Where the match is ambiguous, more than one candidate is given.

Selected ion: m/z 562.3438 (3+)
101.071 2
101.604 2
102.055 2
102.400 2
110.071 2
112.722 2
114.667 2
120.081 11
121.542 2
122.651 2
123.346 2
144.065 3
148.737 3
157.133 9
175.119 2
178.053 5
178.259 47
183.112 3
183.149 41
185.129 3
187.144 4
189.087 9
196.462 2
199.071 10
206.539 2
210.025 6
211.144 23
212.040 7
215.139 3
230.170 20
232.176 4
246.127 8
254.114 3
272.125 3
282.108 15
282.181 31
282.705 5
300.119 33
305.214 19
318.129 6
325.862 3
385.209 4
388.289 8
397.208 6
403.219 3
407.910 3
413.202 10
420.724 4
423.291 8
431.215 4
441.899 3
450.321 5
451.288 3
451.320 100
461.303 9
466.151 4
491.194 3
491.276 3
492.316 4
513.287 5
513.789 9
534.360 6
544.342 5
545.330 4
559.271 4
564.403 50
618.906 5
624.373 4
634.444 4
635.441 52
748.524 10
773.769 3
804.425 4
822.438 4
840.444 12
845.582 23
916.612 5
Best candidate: DTTLQPLAPIALK(tmtpro) (confident)
Calculated monoisotopic mass: 1684.0096 Da | Precursor mass error: +0.0 ppm | Explained intensity: 64% | Species: Mus musculus | Stretches of unproven order: D1-T3, P6-L7
Ion assignments: Imm-Q at 101.071, internal-LA-CO at 157.133, internal-PL-CO at 183.149, internal-LA at 185.129, internal-TL-CO at 187.144, a2 at 189.087, b2-H2O at 199.071, internal-PL at 211.144, internal-TL at 215.139, internal-PLA at 282.181, y2++ at 282.705, b3-H2O at 300.119, intact tag at 305.214, b3 at 318.129, a4 at 403.219, b4-H2O at 413.202, y5++ at 423.291, b4 at 431.215, y1 at 451.320, internal-PLAPI at 492.316, b5 at 559.271, y2 at 564.403, y3 at 635.441, y4 at 748.524, b8-H2O at 822.438, b8 at 840.444, y5 at 845.582, y6 at 916.612

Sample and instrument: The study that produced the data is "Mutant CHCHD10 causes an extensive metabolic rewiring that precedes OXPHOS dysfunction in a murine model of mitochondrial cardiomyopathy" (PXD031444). The sample was sourced from Mus musculus. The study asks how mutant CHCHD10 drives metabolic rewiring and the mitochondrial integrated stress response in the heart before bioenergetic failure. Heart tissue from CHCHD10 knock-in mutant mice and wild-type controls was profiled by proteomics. Experimental condition: material: heart. Cleavage enzyme: trypsin. The spectra come from Orbitrap Fusion Lumos, and fragmentation was by HCD.